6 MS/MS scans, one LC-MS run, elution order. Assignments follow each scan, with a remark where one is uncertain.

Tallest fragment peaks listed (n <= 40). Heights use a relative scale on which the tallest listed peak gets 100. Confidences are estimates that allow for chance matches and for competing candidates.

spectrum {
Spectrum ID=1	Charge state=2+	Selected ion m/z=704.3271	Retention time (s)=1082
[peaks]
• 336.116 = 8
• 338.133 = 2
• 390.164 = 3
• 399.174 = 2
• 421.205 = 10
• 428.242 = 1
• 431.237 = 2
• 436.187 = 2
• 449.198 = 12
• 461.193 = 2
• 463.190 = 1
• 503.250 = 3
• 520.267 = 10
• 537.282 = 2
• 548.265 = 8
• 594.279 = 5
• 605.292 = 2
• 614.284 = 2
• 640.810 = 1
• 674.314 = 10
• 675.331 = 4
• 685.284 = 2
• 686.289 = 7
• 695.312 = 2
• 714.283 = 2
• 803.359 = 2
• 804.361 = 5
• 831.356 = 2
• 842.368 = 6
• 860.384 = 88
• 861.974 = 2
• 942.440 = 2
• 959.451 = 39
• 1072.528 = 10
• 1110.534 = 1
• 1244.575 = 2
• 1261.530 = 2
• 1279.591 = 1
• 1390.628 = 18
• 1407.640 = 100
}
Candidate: YGDLVGEENFHK
Posterior probability: 99%
Also possible: none in contention
Modified residues: none | Elemental formula: C63H90N16O21 | From protein: Mitochondrial phosphate carrier protein 2 (PDIGIT_LOCUS2188, A0A9W4U687) | Termini: one end was not made by the enzyme
Peak assignments: 336.116 (b3), 399.174 (internal NFH), 421.205 (a4), 431.237 (y3), 449.198 (b4), 520.267 (a5), 548.265 (b5), 594.279 (y10 2+), 605.292 (b6), 614.284 (y11-NH3 2+), 674.314 (y5), 695.312 (precursor-H2O 2+), 803.359 (y6), 842.368 (y7-H2O), 860.384 (y7), 959.451 (y8), 1072.528 (y9), 1244.575 (y11), 1261.530 (b11), 1407.640 (precursor)

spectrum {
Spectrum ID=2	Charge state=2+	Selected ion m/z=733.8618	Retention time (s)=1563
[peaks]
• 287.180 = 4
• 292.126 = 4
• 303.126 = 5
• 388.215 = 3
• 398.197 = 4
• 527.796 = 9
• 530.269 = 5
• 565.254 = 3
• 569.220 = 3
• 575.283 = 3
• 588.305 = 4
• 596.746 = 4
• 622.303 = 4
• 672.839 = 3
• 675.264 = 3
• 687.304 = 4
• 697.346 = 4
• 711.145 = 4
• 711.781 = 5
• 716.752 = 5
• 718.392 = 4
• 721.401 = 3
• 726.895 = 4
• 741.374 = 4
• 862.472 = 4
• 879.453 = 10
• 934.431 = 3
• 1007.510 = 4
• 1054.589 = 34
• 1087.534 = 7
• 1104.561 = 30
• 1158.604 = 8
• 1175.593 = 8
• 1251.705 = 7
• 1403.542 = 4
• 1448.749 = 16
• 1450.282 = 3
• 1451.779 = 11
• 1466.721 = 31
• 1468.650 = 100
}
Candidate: YQAPQSAVDVFNK
Posterior probability: 90%
Also possible: none in contention
Modified residues: none | Elemental formula: C66H99N17O21 | From protein: ABC transporter domain-containing protein (PDIGIT_LOCUS3732, A0A9W4U8C4) | Termini: one end was not made by the enzyme
Peak assignments: 292.126 (b2), 588.305 (y11 2+), 879.453 (y8), 1007.510 (y9), 1087.534 (y10-NH3), 1104.561 (y10), 1175.593 (y11), 1466.721 (precursor)

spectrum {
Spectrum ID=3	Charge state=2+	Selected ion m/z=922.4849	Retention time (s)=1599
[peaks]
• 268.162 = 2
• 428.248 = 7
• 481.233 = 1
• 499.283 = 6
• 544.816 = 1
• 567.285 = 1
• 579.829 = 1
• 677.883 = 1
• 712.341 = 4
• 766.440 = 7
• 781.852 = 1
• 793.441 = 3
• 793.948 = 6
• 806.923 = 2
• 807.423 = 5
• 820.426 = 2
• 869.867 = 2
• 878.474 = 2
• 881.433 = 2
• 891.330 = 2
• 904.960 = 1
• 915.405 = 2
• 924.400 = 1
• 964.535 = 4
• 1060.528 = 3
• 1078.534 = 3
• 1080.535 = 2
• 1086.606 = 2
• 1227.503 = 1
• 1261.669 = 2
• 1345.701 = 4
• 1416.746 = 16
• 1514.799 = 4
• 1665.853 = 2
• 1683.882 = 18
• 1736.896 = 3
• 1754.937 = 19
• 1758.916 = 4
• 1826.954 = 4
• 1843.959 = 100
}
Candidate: EEPVKEPAPTPAVAPVAAA
Posterior probability: 99%
Also possible: none in contention
Modified residues: none | Elemental formula: C83H134N20O27 | From protein: Uncharacterized protein (PDIGIT_LOCUS5496, A0A9W4UCM8) | Termini: one end was not made by the enzyme
Peak assignments: 268.162 (internal PAV), 428.248 (y5), 499.283 (y6), 712.341 (b6), 766.440 (y9), 793.441 (y17 2+), 806.923 (b16 2+), 964.535 (y11), 1060.528 (b10-H2O), 1078.534 (b10), 1261.669 (y14), 1345.701 (b13), 1416.746 (b14), 1665.853 (b17-H2O), 1683.882 (b17), 1736.896 (b18-H2O), 1754.937 (b18), 1843.959 (precursor)

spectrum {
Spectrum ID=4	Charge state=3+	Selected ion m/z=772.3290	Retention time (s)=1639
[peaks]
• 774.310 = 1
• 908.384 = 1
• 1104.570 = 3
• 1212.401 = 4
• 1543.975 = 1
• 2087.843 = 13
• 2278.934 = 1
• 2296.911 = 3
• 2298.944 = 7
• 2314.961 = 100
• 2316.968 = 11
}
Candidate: NLSGESEQPTDPSLTESLTEK + an iron(III) ion in place of three protons (+52.911 Da) (site open)
Posterior probability: 35%
Also possible: none in contention
Peak assignments: 1104.570 (y10), 2087.843 (y19), 2314.961 (precursor)

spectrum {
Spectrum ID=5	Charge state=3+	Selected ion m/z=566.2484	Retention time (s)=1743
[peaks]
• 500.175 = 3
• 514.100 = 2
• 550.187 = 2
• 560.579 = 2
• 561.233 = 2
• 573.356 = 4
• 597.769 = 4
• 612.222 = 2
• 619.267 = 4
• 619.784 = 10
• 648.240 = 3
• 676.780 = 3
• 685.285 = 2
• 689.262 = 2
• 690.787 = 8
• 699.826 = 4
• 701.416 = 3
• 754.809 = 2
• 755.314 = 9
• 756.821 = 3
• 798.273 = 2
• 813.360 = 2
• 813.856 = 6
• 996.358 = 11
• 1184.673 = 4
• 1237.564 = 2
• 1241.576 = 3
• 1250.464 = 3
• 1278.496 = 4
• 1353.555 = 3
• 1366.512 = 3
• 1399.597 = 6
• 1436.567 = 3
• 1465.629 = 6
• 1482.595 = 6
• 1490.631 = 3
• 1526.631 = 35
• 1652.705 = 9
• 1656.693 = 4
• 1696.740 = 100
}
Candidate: AVEC[+57.0215]PGVTEQLEALK + an iron(III) ion in place of three protons (+52.911 Da) (site open)
Posterior probability: 40%
Also possible: none in contention
Peak assignments: 560.579 (precursor-NH3 3+), 573.356 (y5), 701.416 (y6), 754.809 (y13-H2O 2+), 755.314 (y13-NH3 2+), 813.360 (y14 2+), 1366.512 (b12), 1526.631 (y13), 1696.740 (precursor)

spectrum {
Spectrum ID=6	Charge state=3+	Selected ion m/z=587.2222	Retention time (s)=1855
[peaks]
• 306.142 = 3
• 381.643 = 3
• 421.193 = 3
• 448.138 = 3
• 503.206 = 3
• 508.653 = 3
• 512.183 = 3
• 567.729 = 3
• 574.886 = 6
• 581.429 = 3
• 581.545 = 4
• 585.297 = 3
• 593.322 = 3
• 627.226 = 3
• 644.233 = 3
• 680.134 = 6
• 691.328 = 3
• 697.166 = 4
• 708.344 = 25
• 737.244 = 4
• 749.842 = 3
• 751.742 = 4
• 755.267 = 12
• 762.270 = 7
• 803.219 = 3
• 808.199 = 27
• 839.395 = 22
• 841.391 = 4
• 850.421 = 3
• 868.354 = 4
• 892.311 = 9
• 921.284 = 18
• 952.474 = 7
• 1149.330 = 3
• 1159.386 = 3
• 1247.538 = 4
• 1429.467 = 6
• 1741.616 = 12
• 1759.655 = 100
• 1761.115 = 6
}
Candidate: HVC[+57.0215]DDQLMDFDALK, carrying an iron(III) ion in place of three protons (+52.911 Da) at an undetermined site
Posterior probability: 90%
Also possible: none in contention
From protein: NADH dehydrogenase [ubiquinone] flavoprotein 1, mitochondrial (PDIGIT_LOCUS3753, A0A9W4XJF3)
Peak assignments: 512.183 (b4), 581.545 (precursor-NH3 3+), 593.322 (y5), 680.134 (b5), 691.328 (y6-NH3), 708.344 (y6), 762.270 (y12 2+), 808.199 (b6), 839.395 (y7), 921.284 (b7), 952.474 (y8), 1149.330 (b9-H2O), 1759.655 (precursor)

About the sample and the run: The biological source of the sample is Periconia digitata. The sample: strain: Y3 (CNCM I-4278); material: mycelium. Proteins were cut into peptides with trypsin. MS instrument: timsTOF Pro.